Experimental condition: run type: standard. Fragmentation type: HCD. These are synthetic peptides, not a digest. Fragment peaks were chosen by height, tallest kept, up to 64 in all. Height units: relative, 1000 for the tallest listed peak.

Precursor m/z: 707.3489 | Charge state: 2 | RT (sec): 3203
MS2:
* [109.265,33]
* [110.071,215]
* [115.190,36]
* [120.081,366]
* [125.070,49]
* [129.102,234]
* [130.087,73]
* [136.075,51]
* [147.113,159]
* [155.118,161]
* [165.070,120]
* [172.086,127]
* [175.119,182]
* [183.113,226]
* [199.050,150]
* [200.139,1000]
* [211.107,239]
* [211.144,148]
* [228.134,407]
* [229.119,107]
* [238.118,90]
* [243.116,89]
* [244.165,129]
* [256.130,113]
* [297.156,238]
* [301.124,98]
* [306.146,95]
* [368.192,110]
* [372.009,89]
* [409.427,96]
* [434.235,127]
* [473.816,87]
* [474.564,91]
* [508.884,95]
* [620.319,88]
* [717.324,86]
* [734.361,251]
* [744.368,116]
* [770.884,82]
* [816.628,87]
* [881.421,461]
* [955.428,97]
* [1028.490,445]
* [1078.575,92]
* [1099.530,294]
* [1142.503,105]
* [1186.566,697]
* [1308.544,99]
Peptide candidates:
1. NLSAFFNWATSR (99%)
Calculated monoisotopic mass: 1412.6837 Da | Mass error: -0.3 ppm | Share of listed intensity explained: 59% | Backbone bonds with an ion: 8 of 11 | Measured neutral mass: 1412.683 Da
Peaks accounted for: 200.139 a2, 1186.566 y10, 881.421 y7, 1028.490 y8, 228.134 b2, 120.081 imm. F, 1099.530 y9, 734.361 y6, 211.107 b2-NH3, 297.156 b3-H2O, 175.119 y1, 434.235 y4, 368.192 b4-H2O, 306.146 internal SAF, 620.319 y5, 717.324 y6-NH3